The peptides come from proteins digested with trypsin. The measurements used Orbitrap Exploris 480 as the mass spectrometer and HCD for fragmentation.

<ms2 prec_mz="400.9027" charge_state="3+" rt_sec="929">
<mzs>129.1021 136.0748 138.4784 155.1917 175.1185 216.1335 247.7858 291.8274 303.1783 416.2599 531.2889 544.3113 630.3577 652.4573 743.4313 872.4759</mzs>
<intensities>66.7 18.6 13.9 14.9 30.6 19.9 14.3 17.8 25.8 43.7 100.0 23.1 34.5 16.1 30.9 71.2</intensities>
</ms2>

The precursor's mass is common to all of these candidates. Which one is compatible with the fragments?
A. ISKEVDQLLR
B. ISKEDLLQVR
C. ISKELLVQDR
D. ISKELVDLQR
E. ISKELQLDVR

Answer: D, ISKELVDLQR. Matches (b and y ions) = 4 for A, 4 for B, 5 for C, 8 for D and 5 for E.

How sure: confident
Peak assignments: y1 = 175.1185 | int SK = 216.1335 | y2 = 303.1783 | y3 = 416.2599 | y4 = 531.2889 | y9(2+) = 544.3113 | y5 = 630.3577 | y6 = 743.4313 | y7 = 872.4759